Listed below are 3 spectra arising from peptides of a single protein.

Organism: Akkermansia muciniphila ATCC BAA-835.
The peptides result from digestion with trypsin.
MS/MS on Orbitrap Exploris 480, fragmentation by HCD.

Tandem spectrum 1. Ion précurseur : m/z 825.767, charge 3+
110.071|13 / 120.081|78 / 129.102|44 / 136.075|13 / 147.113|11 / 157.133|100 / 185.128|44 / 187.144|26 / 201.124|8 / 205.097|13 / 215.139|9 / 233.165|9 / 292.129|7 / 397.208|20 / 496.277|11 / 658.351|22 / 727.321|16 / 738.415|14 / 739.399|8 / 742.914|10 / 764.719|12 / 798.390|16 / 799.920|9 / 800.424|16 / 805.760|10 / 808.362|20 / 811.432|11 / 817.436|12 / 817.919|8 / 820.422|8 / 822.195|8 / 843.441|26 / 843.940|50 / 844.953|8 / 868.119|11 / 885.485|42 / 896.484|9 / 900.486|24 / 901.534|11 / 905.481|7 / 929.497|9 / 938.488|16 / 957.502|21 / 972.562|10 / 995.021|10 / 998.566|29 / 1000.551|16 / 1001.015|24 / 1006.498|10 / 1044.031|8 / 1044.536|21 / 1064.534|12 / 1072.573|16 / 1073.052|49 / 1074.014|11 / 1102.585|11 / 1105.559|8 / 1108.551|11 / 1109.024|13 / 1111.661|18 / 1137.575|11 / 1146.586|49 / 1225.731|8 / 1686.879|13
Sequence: AIFGSSNLSDSGDLLIFNKVSYK
Estimated probability: 99%
Interpreted peaks: 147.113 (y1 +K) | 397.208 (y3 +SY) | 496.277 (y4 +V) | 738.415 (y6 +NK) | 885.485 (y7 +F) | 998.566 (y8 +I) | 1111.661 (y9 +L) | 799.920 (y14++) | 843.441 (y15++ +S) | 1044.031 (y19++) | 185.128 (b2 +AI) | 129.102 (y1-H2O) | 1137.575 (y21-NH3++) | 157.133 (a2) | 292.129 (int. FGS) | 120.081 (imm. F) | 136.075 (imm. Y) | 800.424 (y14++ 13C) | 843.940 (y15++ 13C)

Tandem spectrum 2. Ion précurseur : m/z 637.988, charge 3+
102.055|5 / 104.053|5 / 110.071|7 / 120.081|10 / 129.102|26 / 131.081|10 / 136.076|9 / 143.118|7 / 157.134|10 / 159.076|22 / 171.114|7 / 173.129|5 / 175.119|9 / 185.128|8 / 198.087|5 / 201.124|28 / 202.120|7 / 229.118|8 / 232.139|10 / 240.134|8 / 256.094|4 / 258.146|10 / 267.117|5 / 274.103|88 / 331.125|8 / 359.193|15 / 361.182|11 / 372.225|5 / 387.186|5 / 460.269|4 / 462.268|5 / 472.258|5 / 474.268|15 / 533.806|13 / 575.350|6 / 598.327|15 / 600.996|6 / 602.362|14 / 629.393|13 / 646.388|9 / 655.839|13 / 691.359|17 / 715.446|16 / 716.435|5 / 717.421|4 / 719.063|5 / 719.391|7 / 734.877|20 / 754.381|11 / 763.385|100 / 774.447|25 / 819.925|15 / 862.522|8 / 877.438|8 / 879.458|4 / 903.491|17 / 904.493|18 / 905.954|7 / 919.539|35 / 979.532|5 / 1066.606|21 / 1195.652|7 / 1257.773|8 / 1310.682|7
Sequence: TGDIGSADEFGFLKIEGR
Estimated probability: 99%
Interpreted peaks: 175.119 (y1 +R) | 232.139 (y2 +G) | 361.182 (y3 +E) | 474.268 (y4 +I) | 602.362 (y5 +K) | 715.446 (y6 +L) | 862.522 (y7 +F) | 919.539 (y8 +G) | 460.269 (y8++) | 1066.606 (y9 +F) | 533.806 (y9++) | 1195.652 (y10 +E) | 598.327 (y10++) | 1310.682 (y11 +D) | 655.839 (y11++) | 691.359 (y12++ +A) | 734.877 (y13++ +S) | 763.385 (y14++ +G) | 819.925 (y15++ +I) | 877.438 (y16++ +D) | 905.954 (y17++ +G) | 159.076 (b2 +TG) | 274.103 (b3 +D) | 387.186 (b4 +I) | 754.381 (y14-H2O++) | 256.094 (b3-H2O) | 131.081 (a2) | 359.193 (a4) | 143.118 (int. IG-CO) | 171.114 (int. IG) | 201.124 (int. DI-CO) | 229.118 (int. DI) | 240.134 (int. IGS-H2O) | 258.146 (int. IGS) | 331.125 (int. GSAD) | 102.055 (imm. E) | 120.081 (imm. F)

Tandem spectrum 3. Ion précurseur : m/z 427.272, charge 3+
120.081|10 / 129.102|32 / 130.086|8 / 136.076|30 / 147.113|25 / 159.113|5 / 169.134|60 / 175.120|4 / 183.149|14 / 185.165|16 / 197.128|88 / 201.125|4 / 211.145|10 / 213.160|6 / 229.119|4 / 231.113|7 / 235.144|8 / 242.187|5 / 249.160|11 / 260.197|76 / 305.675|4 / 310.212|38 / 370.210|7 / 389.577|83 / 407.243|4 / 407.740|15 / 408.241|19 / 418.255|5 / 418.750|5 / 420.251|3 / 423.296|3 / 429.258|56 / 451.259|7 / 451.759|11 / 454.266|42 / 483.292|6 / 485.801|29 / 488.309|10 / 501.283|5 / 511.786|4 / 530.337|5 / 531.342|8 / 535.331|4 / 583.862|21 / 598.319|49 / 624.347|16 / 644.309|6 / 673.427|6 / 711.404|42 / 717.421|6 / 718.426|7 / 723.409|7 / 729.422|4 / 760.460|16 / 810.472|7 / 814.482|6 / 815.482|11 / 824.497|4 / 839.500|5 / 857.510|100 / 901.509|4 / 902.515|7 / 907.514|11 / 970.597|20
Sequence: IPVLPSGKLDIK
Estimated probability: 99%
Interpreted peaks: 147.113 (y1 +K) | 260.197 (y2 +I) | 488.309 (y4 +LD) | 673.427 (y6 +GK) | 760.460 (y7 +S) | 857.510 (y8 +P) | 429.258 (y8++) | 970.597 (y9 +L) | 485.801 (y9++) | 535.331 (y10++ +V) | 583.862 (y11++ +P) | 389.577 (y11+++) | 211.145 (b2 +IP) | 310.212 (b3 +V) | 423.296 (b4 +L) | 129.102 (y1-H2O) | 130.086 (y1-NH3) | 242.187 (y2-H2O) | 839.500 (y8-H2O) | 420.251 (y8-H2O++) | 183.149 (a2) | 370.210 (int. PSGK) | 483.292 (int. PSGKL) | 598.319 (int. PSGKLD)

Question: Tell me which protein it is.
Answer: AMP-dependent synthetase and ligase (Amuc_1720, B2UMI2).

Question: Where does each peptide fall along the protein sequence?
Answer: AIFGSSNLSDSGDLLIFNKVSYK (2-24), TGDIGSADEFGFLKIEGR (584-601), IPVLPSGKLDIK (693-704).

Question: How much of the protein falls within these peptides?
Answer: In residues: 53 of 720, or 7%.